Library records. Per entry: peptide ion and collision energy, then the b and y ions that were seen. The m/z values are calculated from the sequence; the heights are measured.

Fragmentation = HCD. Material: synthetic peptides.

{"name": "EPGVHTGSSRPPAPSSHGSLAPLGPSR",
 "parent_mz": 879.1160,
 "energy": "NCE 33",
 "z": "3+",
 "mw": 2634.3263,
 "mz": [1058.548,1008.024,1127.078,954.537,697.399,520.251,814.431,681.860,626.362,1627.855,175.119,897.515],
 "RelativeIntensity": [999,742,660,198,131,111,108,106,105,95,76,71],
 "annotation": ["y22²⁺","y21²⁺","y23²⁺","y10","y7","b5","y17²⁺","y14²⁺","y6","y17","y1","y9"]}

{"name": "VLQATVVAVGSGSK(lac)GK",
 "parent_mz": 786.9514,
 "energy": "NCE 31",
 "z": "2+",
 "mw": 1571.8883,
 "mz": [692.357,862.463,961.531,791.426,635.336,147.113,341.218,1060.600,213.160,1232.684,1161.647,396.217,404.250,204.134,491.282,412.255,737.417,513.303,548.304,711.440,612.372,782.477,680.875],
 "RelativeIntensity": [999,828,605,578,437,390,374,314,297,292,272,187,172,149,144,142,113,96,63,59,39,37,17],
 "annotation": ["y7","y9","y10","y8","y6","y1","b3","y11","b2","y13","y12","y8²⁺","y3","y2","y4","b4","y15²⁺","b5","y5","b7","b6","b8","y14²⁺"]}

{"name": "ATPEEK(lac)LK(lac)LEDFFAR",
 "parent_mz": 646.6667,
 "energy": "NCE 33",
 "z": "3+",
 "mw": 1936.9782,
 "mz": [897.446,784.362,655.320,540.293,1097.563,175.119,173.092,393.224,1210.647,246.156,841.430,728.346,1041.546,1410.763,1539.805,883.454,549.285,528.230,270.145],
 "RelativeIntensity": [999,960,718,559,323,256,253,203,162,137,111,88,66,54,50,50,47,24,20],
 "annotation": ["y7","y6","y5","y4","y8","y1","b2","y3","y9","y2","b7","b6","b8","y10","y11","y13²⁺","y8²⁺","b5","b3"]}

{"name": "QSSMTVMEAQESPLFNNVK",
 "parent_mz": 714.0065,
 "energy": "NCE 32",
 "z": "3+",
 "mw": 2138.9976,
 "mz": [831.472,918.504,416.240,621.336,147.113,1047.547,216.098,634.286,246.181,474.267,894.370,360.224,734.420,535.218,765.327,965.407,1222.508,1175.605,434.170,1246.643,311.171,853.925,459.756,367.713,1309.540,688.346,1093.465],
 "RelativeIntensity": [999,804,474,406,358,333,225,211,198,191,136,130,107,80,78,70,59,55,41,37,33,29,28,24,16,16,7],
 "annotation": ["y7","y8","y7²⁺","y5","y1","y9","b2","b6","y2","y4","b8","y3","y6","b5","b7","b9","b11","y10","b4","y11","y5²⁺","y15²⁺","y8²⁺","y6²⁺","b12","y12²⁺","b10"]}

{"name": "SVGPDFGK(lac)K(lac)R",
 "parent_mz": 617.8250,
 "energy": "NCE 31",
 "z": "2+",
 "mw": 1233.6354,
 "mz": [1048.542,524.775,632.373,496.264,187.108,779.441,175.119,894.468,991.521,575.351,375.235,244.129,390.224,574.309,456.209,603.277,447.738,660.299],
 "RelativeIntensity": [999,962,852,687,625,577,388,352,214,152,121,105,41,30,11,7,6,3],
 "annotation": ["y8","y8²⁺","y4","y7²⁺","b2","y5","y1","y6","y7","y3","y2","b3","y5²⁺","y9²⁺","b5","b6","y6²⁺","b7"]}